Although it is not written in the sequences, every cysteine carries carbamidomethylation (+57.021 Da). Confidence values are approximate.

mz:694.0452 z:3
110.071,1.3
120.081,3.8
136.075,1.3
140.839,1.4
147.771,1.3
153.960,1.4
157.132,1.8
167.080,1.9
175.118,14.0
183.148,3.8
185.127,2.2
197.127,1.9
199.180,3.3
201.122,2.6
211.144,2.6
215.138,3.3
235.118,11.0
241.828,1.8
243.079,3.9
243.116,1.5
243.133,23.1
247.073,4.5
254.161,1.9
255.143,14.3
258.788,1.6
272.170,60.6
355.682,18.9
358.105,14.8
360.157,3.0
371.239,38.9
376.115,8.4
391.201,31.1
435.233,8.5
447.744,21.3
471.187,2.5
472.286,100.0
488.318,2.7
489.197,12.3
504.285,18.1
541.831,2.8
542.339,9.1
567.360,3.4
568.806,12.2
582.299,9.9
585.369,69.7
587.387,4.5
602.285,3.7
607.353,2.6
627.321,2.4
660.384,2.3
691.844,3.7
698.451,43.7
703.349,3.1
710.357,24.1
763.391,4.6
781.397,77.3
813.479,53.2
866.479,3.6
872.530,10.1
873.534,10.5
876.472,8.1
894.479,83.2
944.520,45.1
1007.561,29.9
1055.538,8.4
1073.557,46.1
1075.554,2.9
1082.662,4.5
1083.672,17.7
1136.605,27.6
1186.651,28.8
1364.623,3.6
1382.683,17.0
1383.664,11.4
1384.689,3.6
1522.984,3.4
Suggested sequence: HPSLFQALLEMDLLTVPR
Probability correct: 0.99
Mods: none; Molecular formula: C95H154N24O26S; Mass error: -2.4 ppm; Cleavages seen: 15 of 17; Source protein: Protein sel-1 homolog 3 (SEL1L3, Q68CR1); Precursor neutral mass: 2079.114 Da; Stretches of unproven order: H1-P2, S3-L4
Annotation: 110.071 = immonium H, 120.081 = immonium F, 157.132 = int AL-CO, 175.118 = y1, 185.127 = int AL, 197.127 = int VP, 201.122 = int SL, 215.138 = int LT, 235.118 = b2, 243.133 = int LE, 247.073 = int MD, 254.161 = y2-H2O, 255.143 = y2-NH3, 272.170 = y2, 355.682 = b6^2, 358.105 = int EMD-H2O, 360.157 = int MDL, 371.239 = y3, 376.115 = int EMD, 391.201 = b7^2, 435.233 = b4, 447.744 = b8^2, 472.286 = y4, 489.197 = int LEMD, 504.285 = b9^2, 567.360 = y5-H2O, 568.806 = b10^2, 582.299 = b5, 585.369 = y5, 691.844 = b12^2, 698.451 = y6, 710.357 = b6, 763.391 = b7-H2O, 781.397 = b7, 813.479 = y7, 866.479 = a8, 876.472 = b8-H2O, 894.479 = b8, 944.520 = y8, 1007.561 = b9, 1073.557 = y9, 1136.605 = b10, 1186.651 = y10, 1382.683 = b12

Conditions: The sample comes from Homo sapiens. The protein sample was treated with trypsin for digestion. Fragmentation | HCD.